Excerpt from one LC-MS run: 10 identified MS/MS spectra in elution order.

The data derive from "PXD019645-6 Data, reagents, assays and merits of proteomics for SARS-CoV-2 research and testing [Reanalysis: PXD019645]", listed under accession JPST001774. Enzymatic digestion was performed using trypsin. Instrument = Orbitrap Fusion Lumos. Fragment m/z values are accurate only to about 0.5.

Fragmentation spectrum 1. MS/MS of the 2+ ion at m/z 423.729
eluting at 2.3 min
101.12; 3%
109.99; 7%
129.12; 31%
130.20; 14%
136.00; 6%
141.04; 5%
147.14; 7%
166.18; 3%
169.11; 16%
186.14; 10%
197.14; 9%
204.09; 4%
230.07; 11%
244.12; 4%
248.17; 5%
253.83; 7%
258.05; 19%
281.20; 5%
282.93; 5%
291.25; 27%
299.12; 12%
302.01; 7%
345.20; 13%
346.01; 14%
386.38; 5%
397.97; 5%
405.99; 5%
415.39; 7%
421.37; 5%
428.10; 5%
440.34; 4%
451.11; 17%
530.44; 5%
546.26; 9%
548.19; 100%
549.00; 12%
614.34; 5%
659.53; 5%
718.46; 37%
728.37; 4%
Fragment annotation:
y1+ +K	147.14
y2+ +G	204.09
y3+ +S	291.25
y4+ +C[+57.0215]	451.11
y5+ +P	548.19
y7+ +GL	718.46
b2+ +KG	186.14
b3+ +L	299.12
y1-H2O+	129.12
b2-NH3+	169.11
b3-H2O+	281.20
a1+	101.12
y5+ 13C	549.00
ID: KGLPC[+57.0215]SGK (prob. 0.99)

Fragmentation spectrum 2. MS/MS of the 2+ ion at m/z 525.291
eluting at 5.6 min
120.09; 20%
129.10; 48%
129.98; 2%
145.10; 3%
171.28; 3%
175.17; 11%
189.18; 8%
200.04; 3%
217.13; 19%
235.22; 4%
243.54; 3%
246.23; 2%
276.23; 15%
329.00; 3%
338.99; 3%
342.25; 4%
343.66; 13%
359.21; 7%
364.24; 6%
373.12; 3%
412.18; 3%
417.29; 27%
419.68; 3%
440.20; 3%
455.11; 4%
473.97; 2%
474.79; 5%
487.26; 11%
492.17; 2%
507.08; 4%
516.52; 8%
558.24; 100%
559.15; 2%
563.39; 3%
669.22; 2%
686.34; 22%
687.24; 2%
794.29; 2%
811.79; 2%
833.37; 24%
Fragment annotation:
y1+ +R	175.17
y2+ +A	246.23
y3+ +L	359.21
y4+ +Q	487.26
y5+ +A	558.24
y6+ +K	686.34
y6++	343.66
y7+ +F	833.37
y7++	417.29
y8++ +D	474.79
b2+ +TD	217.13
b3+ +F	364.24
b4+ +K	492.17
b5+ +A	563.39
y3-NH3+	342.25
a2+	189.18
F immonium	120.09
y5+ 13C	559.15
y6+ 13C	687.24
ID: TDFKAQLAR (prob. 0.99)

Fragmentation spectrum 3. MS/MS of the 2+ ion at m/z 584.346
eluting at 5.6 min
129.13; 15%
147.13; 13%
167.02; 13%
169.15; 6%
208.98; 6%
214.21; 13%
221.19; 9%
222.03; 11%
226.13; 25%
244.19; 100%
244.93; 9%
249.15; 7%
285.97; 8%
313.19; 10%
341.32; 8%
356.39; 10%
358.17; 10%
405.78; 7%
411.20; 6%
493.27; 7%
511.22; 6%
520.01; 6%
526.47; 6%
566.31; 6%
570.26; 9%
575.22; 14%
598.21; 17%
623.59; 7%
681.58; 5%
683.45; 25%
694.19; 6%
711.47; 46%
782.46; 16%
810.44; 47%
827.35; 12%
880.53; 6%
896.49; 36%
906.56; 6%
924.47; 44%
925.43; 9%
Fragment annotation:
y1+ +K	147.13
y2+ +P	244.19
y3+ +N	358.17
y5+ +LV	570.26
y6+ +L	683.45
y9++ +RAQ	520.01
b5+	598.21
b6+ +L	711.47
b6++	356.39
b7+ +V	810.44
b8+ +N	924.47
y1-H2O+	129.13
y2-H2O+	226.13
b6-NH3+	694.19
b8-H2O+	906.56
a7+	782.46
p-H2O++	575.22
b8+ 13C	925.43
ID: ERAQLLVNPK (prob. 0.99)

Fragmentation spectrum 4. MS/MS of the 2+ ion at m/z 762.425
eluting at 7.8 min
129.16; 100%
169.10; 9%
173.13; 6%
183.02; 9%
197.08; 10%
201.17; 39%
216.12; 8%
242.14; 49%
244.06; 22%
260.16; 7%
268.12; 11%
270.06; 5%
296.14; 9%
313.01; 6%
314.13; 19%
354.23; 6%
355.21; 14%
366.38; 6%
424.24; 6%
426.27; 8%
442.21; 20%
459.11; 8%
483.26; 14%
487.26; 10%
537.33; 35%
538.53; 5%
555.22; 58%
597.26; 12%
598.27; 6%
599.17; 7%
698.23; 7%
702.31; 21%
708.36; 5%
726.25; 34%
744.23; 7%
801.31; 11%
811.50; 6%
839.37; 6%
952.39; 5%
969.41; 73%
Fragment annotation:
y2+ +PK	244.06
y4+ +NE	487.26
y6+ +SQ	702.31
y7+ +V	801.31
y9+ +PA	969.41
b2+ +EA	201.17
b3+ +L	314.13
b4+ +K	442.21
b5+ +I	555.22
y1-H2O+	129.16
y3-H2O+	355.21
y5-H2O+	597.26
y9-NH3+	952.39
b2-H2O+	183.02
b3-H2O+	296.14
b4-H2O+	424.24
b5-H2O+	537.33
a2+	173.13
b5-H2O+ 13C	538.53
ID: EALKIPAVSQNEPK (prob. 0.99)

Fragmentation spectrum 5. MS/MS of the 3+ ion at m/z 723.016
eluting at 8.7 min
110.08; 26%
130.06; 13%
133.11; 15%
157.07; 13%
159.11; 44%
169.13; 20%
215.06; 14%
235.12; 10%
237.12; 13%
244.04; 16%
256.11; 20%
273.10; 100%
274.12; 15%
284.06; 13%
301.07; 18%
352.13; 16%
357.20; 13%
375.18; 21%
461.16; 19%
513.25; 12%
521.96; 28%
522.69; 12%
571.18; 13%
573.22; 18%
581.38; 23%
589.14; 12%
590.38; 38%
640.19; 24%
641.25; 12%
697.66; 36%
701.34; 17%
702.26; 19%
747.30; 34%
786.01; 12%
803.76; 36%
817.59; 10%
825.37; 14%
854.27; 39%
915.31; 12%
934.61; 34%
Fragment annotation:
y6+	573.22
y7+ +Q	701.34
y10++ +PED	521.96
y11++ +H	590.38
y12++ +V	640.19
y13++ +D	697.66
y14++ +V	747.30
y15++ +L	803.76
y16++ +T	854.27
b2+ +NW	301.07
b3+ +C[+57.0215]	461.16
y1-NH3+	130.06
y11-H2O++	581.38
b2-NH3+	284.06
a2+	273.10
H immonium	110.08
W immonium	159.11
ID: NWC[+57.0215]TLVDVHPEDQAAAGRK (prob. 0.99)

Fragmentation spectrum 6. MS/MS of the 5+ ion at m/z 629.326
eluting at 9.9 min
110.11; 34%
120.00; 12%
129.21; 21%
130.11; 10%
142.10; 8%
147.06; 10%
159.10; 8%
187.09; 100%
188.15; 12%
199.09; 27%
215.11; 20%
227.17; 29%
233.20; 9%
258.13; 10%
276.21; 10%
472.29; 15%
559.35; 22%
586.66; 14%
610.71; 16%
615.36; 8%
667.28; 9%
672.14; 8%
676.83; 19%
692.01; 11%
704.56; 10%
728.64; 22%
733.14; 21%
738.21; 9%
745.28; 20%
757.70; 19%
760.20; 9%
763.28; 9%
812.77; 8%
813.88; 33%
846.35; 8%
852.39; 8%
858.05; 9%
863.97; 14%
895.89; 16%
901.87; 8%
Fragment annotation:
y1+ +K	147.06
y2+ +E	276.21
y4+ +PV	472.29
y5+ +S	559.35
y7+ +SV	745.28
y13++	692.01
y16++ +DGH	846.35
y24+++	863.97
b2+ +TI	215.11
b15++	812.77
y2-H2O+	258.13
a2+	187.09
H immonium	110.11
ID: TIPELSVRPSELEDGHTALNTHSVSPVEK (prob. 0.90)

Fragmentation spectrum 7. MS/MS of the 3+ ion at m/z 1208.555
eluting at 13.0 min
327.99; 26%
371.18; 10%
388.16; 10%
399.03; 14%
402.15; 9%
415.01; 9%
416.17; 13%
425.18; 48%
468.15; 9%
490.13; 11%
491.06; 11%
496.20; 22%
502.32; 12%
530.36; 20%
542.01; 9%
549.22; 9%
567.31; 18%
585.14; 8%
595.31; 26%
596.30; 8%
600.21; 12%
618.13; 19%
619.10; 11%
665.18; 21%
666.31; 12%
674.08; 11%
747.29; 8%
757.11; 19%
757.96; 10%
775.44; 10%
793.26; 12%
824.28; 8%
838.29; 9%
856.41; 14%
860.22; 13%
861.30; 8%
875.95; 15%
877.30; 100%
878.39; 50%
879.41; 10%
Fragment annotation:
y3+ +QLK	388.16
y4+ +N	502.32
y5+ +Y	665.18
y7+ +PD	877.30
y16++	875.95
b6+	618.13
b8+ +TH	856.41
b6-H2O+	600.21
b8-H2O+	838.29
y7+ 13C	878.39
ID: GTNVM[+15.9949]VTHYFLPPDDAVPSDDDSGTVPDYNQLK (prob. 0.90)

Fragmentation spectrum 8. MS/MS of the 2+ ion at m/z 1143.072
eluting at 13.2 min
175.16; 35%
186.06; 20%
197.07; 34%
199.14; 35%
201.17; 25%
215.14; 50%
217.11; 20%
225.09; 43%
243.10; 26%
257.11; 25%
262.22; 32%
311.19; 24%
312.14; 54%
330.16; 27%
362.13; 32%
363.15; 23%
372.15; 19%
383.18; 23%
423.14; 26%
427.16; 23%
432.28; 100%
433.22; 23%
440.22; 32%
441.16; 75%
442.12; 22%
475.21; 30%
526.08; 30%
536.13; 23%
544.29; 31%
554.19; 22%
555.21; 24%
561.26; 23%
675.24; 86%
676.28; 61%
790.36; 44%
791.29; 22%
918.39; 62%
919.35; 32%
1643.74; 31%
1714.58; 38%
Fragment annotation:
y1+ +R	175.16
y2+ +S	262.22
y4+ +GL	432.28
y5+ +E	561.26
y6+ +N	675.24
y7+ +D	790.36
y8+ +Q	918.39
b2+ +EL	243.10
b3+ +E	372.15
b2-H2O+	225.09
b4-H2O+	441.16
b5-H2O+	554.19
b5-NH3+	555.21
a2+	215.14
a5+ or y5-NH3+	544.29
y4+ 13C	433.22
b4-H2O+ 13C	442.12
y7+ 13C	791.29
y8+ 13C	919.35
ID: ELESLAGQLQAQVQDNEGLSR (prob. 0.90)

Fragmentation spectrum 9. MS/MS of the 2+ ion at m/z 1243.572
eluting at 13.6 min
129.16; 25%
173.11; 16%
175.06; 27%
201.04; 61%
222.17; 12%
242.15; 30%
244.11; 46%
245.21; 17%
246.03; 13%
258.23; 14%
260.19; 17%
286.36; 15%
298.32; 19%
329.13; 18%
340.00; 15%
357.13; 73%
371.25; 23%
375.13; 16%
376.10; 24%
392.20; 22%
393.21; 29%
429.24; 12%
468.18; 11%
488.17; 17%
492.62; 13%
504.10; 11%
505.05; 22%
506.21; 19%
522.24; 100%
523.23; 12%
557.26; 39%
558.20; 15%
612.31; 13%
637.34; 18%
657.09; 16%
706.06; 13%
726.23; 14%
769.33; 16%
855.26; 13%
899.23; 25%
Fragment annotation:
y1+ +R	175.06
y3+ +FA	393.21
y4+ +E	522.24
y5+ +D	637.34
y7+ +MM	899.23
b2+ +AE	201.04
b5+ +IQD	557.26
y3-H2O+	375.13
a2+	173.11
y4+ 13C	523.23
b5+ 13C	558.20
ID: AEIQDMKQELSTVNMMDEFAR (prob. 0.90)

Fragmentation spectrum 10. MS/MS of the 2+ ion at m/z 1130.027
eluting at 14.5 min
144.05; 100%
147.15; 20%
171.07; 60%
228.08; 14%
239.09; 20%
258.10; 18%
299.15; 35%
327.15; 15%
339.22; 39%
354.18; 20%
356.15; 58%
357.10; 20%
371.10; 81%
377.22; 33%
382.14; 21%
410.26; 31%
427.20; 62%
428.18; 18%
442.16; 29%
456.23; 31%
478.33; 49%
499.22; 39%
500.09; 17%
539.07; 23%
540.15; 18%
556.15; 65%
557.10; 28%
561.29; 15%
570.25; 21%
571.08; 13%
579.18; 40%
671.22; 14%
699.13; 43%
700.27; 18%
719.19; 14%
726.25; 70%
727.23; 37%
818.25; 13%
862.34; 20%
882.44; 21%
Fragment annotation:
y1+ +K	147.15
y5+	499.22
y6+ +A	570.25
b2+ +KV	228.08
b3+ +A	299.15
b4+ +Q	427.20
b7+ +VLS	726.25
y3-H2O+	327.15
b4-NH3+	410.26
b4+ 13C	428.18
y5+ 13C	500.09
b7+ 13C	727.23
ID: KVAQVLSC[+57.0215]EGEDEDEAPGTPK (prob. 0.90)